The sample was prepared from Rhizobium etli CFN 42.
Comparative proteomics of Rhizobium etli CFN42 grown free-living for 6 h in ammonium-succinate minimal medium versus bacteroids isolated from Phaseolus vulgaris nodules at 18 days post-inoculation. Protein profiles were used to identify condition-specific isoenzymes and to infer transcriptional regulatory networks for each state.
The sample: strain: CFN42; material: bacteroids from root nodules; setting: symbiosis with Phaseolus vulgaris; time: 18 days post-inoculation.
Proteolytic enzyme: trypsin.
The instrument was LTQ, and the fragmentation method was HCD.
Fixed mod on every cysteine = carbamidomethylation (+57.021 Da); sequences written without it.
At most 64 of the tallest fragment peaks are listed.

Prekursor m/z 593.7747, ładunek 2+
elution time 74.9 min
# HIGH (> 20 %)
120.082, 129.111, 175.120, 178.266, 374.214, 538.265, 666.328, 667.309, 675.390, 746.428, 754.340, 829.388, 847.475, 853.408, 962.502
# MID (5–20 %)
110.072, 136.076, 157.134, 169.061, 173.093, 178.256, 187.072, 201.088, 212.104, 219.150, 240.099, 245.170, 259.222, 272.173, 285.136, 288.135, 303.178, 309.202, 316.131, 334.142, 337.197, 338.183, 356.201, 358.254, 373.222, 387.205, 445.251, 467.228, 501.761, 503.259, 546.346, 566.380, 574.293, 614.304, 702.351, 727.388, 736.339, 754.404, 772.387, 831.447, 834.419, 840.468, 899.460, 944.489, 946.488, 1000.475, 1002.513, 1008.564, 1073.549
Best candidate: EGFVSEAEYR
Confidence in the match: almost certain, 99%
Modifications: none; Intensity explained: 31%; Source protein: Uncharacterized protein (RHE_PF00252, Q2JZ44); Location: 37-46; Taxon: Rhizobium etli
Matched peaks: 754.340 [y6] | 853.408 [y7] | 120.082 [Imm-F] | 667.309 [y5] | 175.120 [y1] | 538.265 [y4] | 334.142 [b3] | 187.072 [b2] | 338.183 [y2] | 316.131 [b3-H2O] | 136.076 [Imm-Y] | 169.061 [b2-H2O] | 467.228 [y3] | 1000.475 [y8]